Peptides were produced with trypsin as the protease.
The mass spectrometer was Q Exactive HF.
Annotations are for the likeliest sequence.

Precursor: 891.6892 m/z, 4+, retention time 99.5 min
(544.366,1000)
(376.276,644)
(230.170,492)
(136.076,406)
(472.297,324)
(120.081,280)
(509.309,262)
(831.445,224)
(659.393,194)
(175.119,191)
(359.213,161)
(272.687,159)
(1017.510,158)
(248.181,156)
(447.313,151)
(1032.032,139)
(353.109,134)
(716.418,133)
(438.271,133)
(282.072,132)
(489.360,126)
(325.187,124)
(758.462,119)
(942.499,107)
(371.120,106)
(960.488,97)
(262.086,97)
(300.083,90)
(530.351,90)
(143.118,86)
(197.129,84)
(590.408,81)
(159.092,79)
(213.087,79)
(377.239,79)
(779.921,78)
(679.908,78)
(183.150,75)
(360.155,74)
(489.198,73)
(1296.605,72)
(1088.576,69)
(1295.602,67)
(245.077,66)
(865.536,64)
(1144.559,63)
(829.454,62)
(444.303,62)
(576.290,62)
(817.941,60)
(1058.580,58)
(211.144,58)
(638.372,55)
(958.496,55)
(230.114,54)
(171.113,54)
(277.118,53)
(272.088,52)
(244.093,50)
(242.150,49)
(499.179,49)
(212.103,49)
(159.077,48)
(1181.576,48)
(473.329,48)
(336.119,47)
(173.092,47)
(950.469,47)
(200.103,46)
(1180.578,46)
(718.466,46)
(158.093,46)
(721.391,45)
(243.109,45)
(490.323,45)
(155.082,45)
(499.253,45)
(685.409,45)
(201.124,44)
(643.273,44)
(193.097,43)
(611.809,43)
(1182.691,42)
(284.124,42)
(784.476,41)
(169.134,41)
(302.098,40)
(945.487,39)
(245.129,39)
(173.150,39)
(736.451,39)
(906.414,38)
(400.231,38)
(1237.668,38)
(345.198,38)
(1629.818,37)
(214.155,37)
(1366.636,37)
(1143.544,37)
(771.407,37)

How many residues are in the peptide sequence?
It has 28 residues.

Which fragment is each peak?
376.276 -> y1, 447.313 -> y2, 544.366 -> y3, 272.687 -> y3^2+, 659.393 -> y4, 758.462 -> y5, 359.213 -> b1, 472.297 -> b2, 716.418 -> b4, 831.445 -> b5, 960.488 -> b6, 1017.510 -> b7, 1180.578 -> b8, 1295.602 -> b9, 1366.636 -> b10, 444.303 -> a2, 143.118 -> internal GI-CO, 155.082 -> internal TA-H2O, 159.077 -> internal AS, 171.113 -> internal GI, 173.092 -> internal TA, 183.150 -> internal LP-CO, 211.144 -> internal LP, 212.103 -> internal TAG-H2O, 213.087 -> internal DP, 230.114 -> internal TAG, 242.150 -> internal AGI, 243.109 -> internal NQ, 245.077 -> internal DE, 245.129 -> internal PF, 262.086 -> internal NM(ox), 284.124 -> internal DPA, 302.098 -> internal DEG, 336.119 -> internal GYD, 360.155 -> internal PFD, 489.198 -> internal PFDE, 120.081 -> immonium F, 136.076 -> immonium Y, 230.170 -> intact tag, 1181.576 -> b8 iso1, 1296.605 -> b9 iso1

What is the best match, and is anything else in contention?
(tmt)-ELPFDEGYDASNNQFVNM(ox)FTAGIVDPAK(tmt), 99%

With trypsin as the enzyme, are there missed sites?
Zero missed sites.

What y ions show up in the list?
y1, y2, y3, y4 and y5.

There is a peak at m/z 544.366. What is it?
The peak at m/z 544.366 comes from y3, that is, the last 3 residues (PAK), charge 1+.